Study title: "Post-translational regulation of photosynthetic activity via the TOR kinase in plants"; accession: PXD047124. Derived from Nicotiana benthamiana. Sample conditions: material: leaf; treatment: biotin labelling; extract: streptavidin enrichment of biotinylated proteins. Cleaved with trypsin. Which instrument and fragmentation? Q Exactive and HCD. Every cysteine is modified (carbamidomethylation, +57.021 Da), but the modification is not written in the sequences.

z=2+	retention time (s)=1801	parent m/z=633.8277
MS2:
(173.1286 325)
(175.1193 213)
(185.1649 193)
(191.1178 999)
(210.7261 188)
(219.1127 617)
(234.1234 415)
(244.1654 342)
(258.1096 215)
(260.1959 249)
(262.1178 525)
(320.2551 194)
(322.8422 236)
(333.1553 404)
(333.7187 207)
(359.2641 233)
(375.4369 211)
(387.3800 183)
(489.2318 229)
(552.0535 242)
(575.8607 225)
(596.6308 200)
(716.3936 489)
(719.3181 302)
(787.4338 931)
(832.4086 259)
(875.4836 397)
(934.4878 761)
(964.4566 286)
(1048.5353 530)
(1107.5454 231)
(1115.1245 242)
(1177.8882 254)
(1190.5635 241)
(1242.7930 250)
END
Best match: AFNFADNQVLK (prob. 0.99)
Modifications: none
Molecular formula: C58H87N15O17
Theoretical neutral mass: 1265.6404 Da
Precursor mass error: +0.3 ppm
Explained intensity: 51%
Measured neutral mass: 1265.641 Da
Order not fixed by the main ion series: A1-F2, D6-Q8, L10-K11
Assignments: [(191.1178, "a2"), (787.4338, "y7"), (934.4878, "y8"), (219.1127, "b2"), (1048.5353, "y9"), (262.1178, "int. FN"), (716.3936, "y6"), (234.1234, "int. FN-CO"), (333.1553, "b3"), (260.1959, "y2"), (359.2641, "y3")]